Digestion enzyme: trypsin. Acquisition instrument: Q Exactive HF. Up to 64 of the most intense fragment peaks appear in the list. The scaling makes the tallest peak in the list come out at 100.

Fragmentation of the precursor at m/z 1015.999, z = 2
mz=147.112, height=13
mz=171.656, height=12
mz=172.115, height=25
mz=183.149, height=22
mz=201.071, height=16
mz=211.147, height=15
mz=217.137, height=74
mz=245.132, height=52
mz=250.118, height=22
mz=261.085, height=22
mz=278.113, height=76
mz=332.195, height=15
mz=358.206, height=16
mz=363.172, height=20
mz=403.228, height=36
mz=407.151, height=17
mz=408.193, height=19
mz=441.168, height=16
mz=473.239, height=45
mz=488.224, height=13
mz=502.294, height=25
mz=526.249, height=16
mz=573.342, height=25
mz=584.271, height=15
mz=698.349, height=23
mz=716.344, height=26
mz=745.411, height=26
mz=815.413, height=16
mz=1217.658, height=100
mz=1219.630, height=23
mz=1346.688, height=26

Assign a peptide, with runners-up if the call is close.
* MLYNYEPIFDATAVANAK 0.99

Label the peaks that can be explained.
y1 at 147.112, a2 at 217.137, b2 at 245.132, int(YN-28) at 250.118, int(YN) at 278.113, y3 at 332.195, y4 at 403.228, b3 at 408.193, int(PIFD) at 473.239, y5 at 502.294, y6 at 573.342, y8 at 745.411, y12 at 1217.658, y13 at 1346.688

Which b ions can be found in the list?
b2 and b3.

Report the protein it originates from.
Glutamyl-tRNA(Gln) amidotransferase subunit A (gatA, Q04M41, Streptococcus pneumoniae), residues 93 to 110.

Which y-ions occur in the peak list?
y1, y3, y4, y5, y6, y8, y12 and y13.